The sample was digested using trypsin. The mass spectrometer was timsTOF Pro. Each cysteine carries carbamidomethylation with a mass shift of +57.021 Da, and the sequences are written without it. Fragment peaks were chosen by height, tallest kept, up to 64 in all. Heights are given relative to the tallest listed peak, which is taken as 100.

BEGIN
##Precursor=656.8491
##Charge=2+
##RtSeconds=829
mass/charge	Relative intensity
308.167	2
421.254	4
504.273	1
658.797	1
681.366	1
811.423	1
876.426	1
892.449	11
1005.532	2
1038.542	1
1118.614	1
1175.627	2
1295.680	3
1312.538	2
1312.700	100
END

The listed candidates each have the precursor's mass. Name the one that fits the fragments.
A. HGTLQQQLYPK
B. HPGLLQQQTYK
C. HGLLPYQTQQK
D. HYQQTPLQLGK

C fits best.

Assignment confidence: near certain, 99%
Marked peaks: 1312.700 precursor, 892.449 y7, 421.254 b4, 1175.627 y10, 1005.532 y8, 308.167 b3, 1038.542 b9, 504.273 y4, 681.366 b6, 1118.614 y9